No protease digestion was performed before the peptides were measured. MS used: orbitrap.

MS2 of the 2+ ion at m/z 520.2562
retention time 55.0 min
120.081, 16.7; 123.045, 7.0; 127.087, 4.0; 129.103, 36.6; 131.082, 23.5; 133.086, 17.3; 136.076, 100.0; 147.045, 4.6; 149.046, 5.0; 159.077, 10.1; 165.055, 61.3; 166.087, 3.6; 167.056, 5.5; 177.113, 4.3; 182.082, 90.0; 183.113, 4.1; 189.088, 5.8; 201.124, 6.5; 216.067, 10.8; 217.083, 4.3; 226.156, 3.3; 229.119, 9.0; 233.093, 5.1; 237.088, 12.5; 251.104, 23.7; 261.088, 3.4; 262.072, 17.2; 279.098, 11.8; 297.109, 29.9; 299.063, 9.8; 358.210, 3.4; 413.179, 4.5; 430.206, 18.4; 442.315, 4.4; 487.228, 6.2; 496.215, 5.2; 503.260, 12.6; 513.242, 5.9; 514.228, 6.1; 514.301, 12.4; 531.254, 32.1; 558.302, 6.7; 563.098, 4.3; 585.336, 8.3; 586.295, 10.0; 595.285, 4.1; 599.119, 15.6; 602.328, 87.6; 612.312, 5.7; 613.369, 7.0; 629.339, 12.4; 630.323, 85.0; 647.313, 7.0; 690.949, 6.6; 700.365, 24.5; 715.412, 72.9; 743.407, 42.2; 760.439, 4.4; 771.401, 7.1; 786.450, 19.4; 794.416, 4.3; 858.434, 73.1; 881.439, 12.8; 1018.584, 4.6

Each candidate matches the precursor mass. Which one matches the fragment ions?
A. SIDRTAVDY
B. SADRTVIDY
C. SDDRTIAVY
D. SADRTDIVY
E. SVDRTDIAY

The answer is B, SADRTVIDY. A count of matched b and y ions gives 5 for A, 9 for B, 2 for C, 6 for D and 2 for E.

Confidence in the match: 0.99
Fragment matches: 131.082: a2, 136.076: immonium Y, 159.077: b2, 182.082: y1, 183.113: internal TV-18, 201.124: internal TV, 229.119: internal ID, 279.098: y2-18, 297.109: y2, 413.179: b4-17, 430.206: b4, 503.260: a5, 513.242: b5-18, 514.228: b5-17, 531.254: b5, 602.328: a6, 612.312: b6-18, 630.323: b6, 715.412: a7, 743.407: b7, 858.434: b8, 881.439: y7